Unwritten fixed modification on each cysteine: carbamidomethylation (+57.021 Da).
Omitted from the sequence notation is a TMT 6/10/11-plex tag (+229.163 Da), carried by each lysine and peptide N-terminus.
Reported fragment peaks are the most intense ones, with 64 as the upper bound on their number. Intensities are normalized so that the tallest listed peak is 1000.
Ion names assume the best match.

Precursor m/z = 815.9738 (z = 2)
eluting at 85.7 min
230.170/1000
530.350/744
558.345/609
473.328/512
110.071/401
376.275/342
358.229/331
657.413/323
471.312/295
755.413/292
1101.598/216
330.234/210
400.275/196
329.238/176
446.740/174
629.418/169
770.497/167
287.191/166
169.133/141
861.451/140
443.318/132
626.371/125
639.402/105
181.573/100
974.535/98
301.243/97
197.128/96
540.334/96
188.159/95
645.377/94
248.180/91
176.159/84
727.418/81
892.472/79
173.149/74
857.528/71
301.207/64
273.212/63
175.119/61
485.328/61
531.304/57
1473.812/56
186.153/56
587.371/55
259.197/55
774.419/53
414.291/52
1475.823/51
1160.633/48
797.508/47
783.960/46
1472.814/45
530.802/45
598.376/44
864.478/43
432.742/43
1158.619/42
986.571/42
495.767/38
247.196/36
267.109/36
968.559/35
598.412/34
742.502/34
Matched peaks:
376.275,y1 +K
473.328,y2 +P
530.350,y3 +G
645.377,y4 +D
774.419,y5 +E
861.451,y6 +S
974.535,y7 +I
1160.633,y9 +SV
287.191,b1 +G
358.229,b2 +A
471.312,b3 +L
558.345,b4 +S
657.413,b5 +V
770.497,b6 +I
857.528,b7 +S
986.571,b8 +E
1101.598,b9 +D
1158.619,b10 +G
540.334,b4-H2O
639.402,b5-H2O
968.559,b8-H2O
259.197,a1
330.234,a2
443.318,a3
629.418,a5
742.502,a6
230.170,whole tag
First choice: GALSVISEDGPK
ID confidence: 99%
Elemental formula: C66[13C]8H125N15[15N]2O23 | Error: -0.8 ppm | Bonds covered: 11 of 11 | Source protein: FHF complex subunit HOOK interacting protein 2A (Fhip2a, Q8CDM8) | Position in protein: 184-195 | Taxon: Mus musculus | Neutral mass: 1629.933 Da | Order taken from the database: none

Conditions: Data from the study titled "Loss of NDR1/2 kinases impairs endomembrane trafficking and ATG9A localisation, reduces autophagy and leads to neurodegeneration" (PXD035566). The sample was taken from Mus musculus. Protease used: trypsin. Mass spectrometer Orbitrap Eclipse, fragmentation HCD.